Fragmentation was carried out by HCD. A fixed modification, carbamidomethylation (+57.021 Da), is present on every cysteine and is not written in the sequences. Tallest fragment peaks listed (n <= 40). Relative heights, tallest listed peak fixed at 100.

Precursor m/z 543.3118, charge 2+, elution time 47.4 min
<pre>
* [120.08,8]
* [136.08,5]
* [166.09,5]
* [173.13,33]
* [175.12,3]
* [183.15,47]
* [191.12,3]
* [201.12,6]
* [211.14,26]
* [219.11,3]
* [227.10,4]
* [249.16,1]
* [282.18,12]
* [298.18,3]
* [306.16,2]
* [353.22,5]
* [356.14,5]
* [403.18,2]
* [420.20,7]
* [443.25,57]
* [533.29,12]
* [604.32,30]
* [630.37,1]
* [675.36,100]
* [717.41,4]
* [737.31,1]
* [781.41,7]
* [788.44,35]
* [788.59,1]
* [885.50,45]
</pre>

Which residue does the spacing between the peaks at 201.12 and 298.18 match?
The gap amounts to 97.06; the matching residue is proline (P) at residue mass 97.05.

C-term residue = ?
R, that is, arginine.

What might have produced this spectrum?
SLPLAALNMR
Chance of being right: 0.99

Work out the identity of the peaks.
a2+ at 173.13, y1+ at 175.12, internal LP-CO at 183.15, b2+ at 201.12, internal LP at 211.14, internal PLA at 282.18, b3+ at 298.18, y2+ at 306.16, internal PLAA at 353.22, y3-NH3+ at 403.18, y3+ at 420.20, y8++ at 443.25, y4+ at 533.29, y5+ at 604.32, y6+ at 675.36, y7+ at 788.44, y8+ at 885.50

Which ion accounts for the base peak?
Identity of m/z 675.36: y6+ - the last 6 residues (AALNMR), charge 1+.